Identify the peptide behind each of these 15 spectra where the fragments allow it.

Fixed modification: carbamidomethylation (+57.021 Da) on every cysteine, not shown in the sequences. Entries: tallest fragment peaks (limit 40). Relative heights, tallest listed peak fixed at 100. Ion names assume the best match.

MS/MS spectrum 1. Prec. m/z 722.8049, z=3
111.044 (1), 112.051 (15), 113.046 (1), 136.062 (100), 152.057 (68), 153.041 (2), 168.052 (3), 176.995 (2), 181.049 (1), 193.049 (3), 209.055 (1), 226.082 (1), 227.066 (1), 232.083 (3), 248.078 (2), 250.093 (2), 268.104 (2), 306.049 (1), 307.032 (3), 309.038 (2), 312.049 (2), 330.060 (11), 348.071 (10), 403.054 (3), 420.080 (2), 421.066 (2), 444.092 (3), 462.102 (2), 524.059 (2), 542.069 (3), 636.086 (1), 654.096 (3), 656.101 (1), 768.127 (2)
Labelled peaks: no ion series assigned
Suggested sequence: no reliable match

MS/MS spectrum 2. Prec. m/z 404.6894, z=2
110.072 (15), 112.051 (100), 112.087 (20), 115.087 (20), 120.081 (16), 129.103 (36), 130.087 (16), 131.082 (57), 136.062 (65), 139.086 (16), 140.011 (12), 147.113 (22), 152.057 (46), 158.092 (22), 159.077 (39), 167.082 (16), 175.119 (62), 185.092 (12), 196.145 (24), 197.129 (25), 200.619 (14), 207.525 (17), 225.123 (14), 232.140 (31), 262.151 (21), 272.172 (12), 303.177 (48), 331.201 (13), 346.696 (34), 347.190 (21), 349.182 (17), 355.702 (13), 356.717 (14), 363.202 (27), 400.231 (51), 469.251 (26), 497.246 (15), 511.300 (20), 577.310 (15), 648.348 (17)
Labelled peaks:
mz,ion
175.119,y1 +R
232.140,y2 +G
303.177,y3 +A
400.231,y4 +P
200.619,y4++
158.092,y1-NH3
469.251,y5-H3PO4
225.123,b2-NH3
355.702,precursor-H3PO4++
112.087,imm R-NH3
Suggested sequence: QLS(ph)PAGR
Confidence: strong, 90%
Modifications: phosphorylation on S3
Intensity explained: 28%
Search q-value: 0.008
Source protein: Universal stress protein family domain-containing protein (NCU04807, V5IKM4)
Location: 262-268
Species: Neurospora crassa

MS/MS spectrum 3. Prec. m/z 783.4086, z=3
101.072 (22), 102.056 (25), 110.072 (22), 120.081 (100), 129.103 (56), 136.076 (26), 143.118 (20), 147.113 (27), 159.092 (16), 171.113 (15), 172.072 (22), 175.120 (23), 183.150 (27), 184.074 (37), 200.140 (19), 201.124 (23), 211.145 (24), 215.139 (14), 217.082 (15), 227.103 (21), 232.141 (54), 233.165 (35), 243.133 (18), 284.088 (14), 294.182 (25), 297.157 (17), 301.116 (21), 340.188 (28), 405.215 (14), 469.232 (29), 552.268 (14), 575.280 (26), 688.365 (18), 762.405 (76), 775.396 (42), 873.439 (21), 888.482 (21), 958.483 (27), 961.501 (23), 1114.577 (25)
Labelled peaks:
mz,ion
147.113,y1 +K
294.182,y2 +F
552.268,y4 +EE
762.405,y6 +PL
961.501,y8 +AQ
958.483,b8
129.103,y1-H2O
405.215,y3-H2O
873.439,y7-NH3
233.165,a2
297.157,internal AQP
340.188,internal PLE
469.232,internal PLEE
101.072,imm Q
102.056,imm E
110.072,imm H
120.081,imm F
Suggested sequence: FIQFHGLDLSEVAQPLEEFK with an M+1 precursor
Confidence: strong, 90%
Modifications: none
Intensity explained: 51%

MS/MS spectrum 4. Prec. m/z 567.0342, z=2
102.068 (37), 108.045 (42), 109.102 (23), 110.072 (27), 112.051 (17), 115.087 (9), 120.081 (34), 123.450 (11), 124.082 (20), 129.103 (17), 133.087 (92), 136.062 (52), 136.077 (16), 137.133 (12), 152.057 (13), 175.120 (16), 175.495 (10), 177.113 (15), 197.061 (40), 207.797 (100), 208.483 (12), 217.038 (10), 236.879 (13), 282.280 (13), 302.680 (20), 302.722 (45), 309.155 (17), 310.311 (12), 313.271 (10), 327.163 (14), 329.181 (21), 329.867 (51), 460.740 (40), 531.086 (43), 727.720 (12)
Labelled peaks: no ion series assigned
Suggested sequence: no confident match

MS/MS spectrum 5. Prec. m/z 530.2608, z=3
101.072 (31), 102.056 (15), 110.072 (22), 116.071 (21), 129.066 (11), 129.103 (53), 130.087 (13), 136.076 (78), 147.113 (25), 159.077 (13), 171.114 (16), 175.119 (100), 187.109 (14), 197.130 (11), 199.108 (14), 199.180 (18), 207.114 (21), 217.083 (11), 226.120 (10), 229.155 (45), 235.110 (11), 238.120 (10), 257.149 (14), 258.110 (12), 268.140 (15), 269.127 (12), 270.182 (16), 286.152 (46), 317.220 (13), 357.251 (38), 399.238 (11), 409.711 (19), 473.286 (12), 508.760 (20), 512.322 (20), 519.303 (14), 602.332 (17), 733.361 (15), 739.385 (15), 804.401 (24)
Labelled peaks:
mz,ion
147.113,y1 +K
739.385,y7
159.077,b2 +TG
129.103,y1-H2O
130.087,y1-NH3
229.155,y2-NH3
269.127,b3-H2O
101.072,imm Q
110.072,imm H
136.076,imm Y
Suggested sequence: TGQAYDTLGNAHNVK
Confidence: weak, 60%
Competing matches: none of these (weak, 40%)

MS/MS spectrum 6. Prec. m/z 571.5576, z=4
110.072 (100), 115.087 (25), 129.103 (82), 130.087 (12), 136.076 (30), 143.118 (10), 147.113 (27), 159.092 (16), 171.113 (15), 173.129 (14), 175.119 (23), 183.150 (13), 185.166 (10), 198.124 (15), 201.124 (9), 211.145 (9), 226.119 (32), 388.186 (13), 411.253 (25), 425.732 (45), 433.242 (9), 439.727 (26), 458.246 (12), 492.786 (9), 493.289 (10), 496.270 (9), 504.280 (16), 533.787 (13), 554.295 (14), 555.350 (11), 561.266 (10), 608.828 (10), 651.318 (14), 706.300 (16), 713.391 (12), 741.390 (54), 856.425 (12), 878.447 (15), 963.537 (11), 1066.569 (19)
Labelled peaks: no ion series assigned
Suggested sequence: no peptide assigned

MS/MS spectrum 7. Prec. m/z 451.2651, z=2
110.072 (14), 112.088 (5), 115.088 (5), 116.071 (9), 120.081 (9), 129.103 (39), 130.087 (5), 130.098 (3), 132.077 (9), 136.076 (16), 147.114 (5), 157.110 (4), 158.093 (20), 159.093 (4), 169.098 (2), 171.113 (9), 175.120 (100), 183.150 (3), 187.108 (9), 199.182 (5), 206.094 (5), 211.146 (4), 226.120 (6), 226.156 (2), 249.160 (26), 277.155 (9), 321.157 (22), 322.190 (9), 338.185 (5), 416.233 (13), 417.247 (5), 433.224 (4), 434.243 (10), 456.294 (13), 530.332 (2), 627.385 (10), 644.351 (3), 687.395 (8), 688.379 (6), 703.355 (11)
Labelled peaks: no ion series assigned
Suggested sequence: not identified

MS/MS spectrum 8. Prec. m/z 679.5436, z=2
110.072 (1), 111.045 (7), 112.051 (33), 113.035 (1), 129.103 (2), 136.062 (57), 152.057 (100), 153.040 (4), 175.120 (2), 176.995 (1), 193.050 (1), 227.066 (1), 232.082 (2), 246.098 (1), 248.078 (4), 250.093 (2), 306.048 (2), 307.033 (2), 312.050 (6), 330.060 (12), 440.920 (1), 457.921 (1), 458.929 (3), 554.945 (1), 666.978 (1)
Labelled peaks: no ion series assigned
Suggested sequence: no reliable match

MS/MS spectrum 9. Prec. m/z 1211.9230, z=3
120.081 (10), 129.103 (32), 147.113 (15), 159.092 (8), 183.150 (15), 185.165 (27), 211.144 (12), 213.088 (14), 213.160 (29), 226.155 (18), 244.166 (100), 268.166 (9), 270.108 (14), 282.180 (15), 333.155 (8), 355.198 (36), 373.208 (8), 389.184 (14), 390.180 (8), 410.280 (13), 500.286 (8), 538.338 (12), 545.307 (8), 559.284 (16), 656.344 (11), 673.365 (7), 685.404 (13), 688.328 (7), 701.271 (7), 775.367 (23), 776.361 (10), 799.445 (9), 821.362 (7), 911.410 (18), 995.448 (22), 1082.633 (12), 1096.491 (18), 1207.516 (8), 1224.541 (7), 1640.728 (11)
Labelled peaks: no ion series assigned
Suggested sequence: no peptide assigned

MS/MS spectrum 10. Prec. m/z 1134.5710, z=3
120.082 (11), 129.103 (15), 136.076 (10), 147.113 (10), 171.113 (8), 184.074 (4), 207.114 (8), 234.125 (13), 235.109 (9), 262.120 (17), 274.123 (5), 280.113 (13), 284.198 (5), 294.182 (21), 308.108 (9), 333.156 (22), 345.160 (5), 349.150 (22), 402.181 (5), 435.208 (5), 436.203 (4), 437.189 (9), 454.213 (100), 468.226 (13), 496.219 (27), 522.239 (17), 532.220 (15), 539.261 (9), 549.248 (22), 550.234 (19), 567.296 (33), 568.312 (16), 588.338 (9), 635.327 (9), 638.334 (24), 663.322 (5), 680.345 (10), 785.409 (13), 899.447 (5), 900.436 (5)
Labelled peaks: no ion series assigned
Suggested sequence: unknown

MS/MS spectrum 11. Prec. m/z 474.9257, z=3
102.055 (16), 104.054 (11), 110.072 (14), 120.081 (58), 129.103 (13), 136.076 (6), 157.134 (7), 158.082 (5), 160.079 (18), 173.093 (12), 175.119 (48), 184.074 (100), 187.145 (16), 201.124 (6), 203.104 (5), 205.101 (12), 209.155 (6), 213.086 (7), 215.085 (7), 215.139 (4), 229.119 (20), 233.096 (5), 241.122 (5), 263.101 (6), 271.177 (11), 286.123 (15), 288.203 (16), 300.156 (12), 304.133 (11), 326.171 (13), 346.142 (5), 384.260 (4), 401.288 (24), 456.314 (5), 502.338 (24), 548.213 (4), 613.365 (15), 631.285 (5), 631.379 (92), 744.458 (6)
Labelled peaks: no ion series assigned
Suggested sequence: unassigned

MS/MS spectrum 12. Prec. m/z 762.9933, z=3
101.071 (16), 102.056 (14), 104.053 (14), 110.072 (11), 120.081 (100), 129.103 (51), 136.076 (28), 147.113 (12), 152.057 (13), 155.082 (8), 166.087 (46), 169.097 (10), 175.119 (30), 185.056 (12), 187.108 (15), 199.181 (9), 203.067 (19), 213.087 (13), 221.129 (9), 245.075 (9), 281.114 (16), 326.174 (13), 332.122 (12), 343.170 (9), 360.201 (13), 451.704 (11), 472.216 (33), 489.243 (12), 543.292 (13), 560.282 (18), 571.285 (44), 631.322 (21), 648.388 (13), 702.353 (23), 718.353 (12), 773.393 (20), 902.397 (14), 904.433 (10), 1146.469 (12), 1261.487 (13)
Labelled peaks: no ion series assigned
Suggested sequence: no reliable match

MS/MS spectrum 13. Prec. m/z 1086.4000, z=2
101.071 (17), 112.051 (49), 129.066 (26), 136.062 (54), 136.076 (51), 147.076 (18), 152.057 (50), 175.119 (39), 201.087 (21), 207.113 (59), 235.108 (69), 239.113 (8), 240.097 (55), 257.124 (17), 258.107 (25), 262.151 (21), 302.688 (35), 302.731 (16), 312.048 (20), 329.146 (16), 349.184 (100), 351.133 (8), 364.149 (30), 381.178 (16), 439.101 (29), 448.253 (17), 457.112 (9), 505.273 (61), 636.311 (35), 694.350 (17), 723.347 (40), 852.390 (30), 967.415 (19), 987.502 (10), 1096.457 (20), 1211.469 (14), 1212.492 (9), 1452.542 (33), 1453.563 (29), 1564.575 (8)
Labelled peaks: no ion series assigned
Suggested sequence: not identified

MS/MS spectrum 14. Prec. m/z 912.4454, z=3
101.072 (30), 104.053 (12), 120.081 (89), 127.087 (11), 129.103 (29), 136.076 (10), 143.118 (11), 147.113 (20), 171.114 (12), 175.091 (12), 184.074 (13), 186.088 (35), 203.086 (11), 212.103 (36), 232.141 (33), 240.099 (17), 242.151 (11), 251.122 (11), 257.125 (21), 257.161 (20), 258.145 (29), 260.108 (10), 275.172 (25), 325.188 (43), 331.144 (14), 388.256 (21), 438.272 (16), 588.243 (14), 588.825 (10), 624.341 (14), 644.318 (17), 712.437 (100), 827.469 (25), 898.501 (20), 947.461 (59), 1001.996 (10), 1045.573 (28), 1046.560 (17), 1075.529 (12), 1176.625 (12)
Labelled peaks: no ion series assigned
Suggested sequence: unknown

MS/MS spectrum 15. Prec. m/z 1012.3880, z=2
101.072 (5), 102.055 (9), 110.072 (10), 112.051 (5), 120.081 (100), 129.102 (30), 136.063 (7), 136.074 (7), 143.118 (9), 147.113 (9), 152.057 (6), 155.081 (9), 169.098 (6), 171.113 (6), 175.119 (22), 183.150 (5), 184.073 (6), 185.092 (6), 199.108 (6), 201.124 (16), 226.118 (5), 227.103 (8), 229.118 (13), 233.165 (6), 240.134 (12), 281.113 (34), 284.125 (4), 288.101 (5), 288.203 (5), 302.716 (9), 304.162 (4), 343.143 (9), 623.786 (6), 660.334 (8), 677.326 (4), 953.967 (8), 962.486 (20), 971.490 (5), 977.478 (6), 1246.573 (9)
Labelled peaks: no ion series assigned
Suggested sequence: not identified

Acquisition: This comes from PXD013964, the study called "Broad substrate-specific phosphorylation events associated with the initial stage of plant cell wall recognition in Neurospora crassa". This one is from Neurospora crassa. Proteins were subjected to digestion with trypsin. Data were collected on Q Exactive.